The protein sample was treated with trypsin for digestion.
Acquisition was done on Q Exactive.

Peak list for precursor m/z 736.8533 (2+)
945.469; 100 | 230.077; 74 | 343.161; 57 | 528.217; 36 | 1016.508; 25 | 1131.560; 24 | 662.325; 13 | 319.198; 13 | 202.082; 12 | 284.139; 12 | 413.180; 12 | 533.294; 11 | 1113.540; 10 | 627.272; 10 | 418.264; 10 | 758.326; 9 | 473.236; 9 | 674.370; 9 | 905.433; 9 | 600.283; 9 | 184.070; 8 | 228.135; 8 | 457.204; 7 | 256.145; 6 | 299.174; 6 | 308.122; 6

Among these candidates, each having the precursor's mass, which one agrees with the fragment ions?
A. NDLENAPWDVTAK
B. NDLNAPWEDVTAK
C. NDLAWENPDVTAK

Choose B, NDLNAPWEDVTAK. Matched b and y ions: 5 for A, 10 for B and 6 for C.

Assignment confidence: 99%
Fragment matches: y3+ at 319.198, y4+ at 418.264, y5+ at 533.294, y6+ at 662.325, y8+ at 945.469, y8++ at 473.236, y9+ at 1016.508, b2+ at 230.077, b3+ at 343.161, b4+ at 457.204, a2+ at 202.082, internal LN at 228.135, internal PW-CO at 256.145, internal PW at 284.139, internal LNA at 299.174, internal PWE at 413.180, internal PWEDV at 627.272